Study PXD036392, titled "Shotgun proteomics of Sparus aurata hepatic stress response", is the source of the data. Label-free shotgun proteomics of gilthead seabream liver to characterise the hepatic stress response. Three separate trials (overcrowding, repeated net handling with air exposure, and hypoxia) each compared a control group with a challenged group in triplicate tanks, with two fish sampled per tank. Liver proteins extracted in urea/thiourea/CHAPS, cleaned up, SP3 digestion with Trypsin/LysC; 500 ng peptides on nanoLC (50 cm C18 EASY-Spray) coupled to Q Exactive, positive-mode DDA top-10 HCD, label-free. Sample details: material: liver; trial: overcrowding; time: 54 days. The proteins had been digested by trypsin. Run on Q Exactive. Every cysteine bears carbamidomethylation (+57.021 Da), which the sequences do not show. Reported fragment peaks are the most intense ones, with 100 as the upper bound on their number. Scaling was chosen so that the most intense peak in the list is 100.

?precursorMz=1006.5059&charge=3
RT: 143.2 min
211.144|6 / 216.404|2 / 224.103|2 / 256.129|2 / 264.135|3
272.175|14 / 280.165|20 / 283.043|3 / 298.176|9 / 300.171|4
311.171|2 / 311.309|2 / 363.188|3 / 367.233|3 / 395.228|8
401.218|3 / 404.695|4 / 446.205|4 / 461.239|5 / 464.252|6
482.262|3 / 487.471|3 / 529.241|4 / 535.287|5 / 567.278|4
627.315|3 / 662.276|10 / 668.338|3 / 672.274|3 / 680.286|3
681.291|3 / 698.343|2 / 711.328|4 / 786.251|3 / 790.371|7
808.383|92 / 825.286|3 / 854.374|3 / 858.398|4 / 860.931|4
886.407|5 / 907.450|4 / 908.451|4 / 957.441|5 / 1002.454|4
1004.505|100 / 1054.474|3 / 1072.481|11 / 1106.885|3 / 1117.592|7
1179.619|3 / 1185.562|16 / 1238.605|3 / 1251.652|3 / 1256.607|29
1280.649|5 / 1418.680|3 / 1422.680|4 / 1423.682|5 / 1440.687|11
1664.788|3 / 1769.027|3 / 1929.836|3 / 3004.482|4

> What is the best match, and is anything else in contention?
WITSGDGHFAIAPSPLSYIPVPGSGFTDK, 0.99

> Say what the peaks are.
mz,ion
363.188,y(3)
567.278,y(5)
711.328,y(7)
808.383,y(8)
404.695,y(8)++
907.450,y(9)
1004.505,y(10)
1117.592,y(11)
1280.649,y(12)
1179.619,y(23)++
300.171,b(2)
401.218,b(3)
854.374,b(8)
1072.481,b(10)
1185.562,b(11)
1256.607,b(12)
1440.687,b(14)
790.371,y(8)-H2O
908.451,y(18)-NH3++
1054.474,b(10)-H2O
1238.605,b(12)-H2O
1422.680,b(14)-H2O
272.175,a(2)
211.144,internal PL
256.129,internal APS
280.165,internal SPL-H2O
298.176,internal SPL
395.228,internal PSPL
446.205,internal PGSGF
461.239,internal PLSY
482.262,internal PSPLS
1423.682,b(14)-H2O 13C

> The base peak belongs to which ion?
Peak m/z 1004.505 -> y(10): the last 10 residues (PVPGSGFTDK), charge 1+.

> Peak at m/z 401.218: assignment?
mz=401.218; ion=b(3); description=the first 3 residues (WIT), charge 1+

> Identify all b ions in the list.
b2, b3, b8, b10, b11, b12 and b14.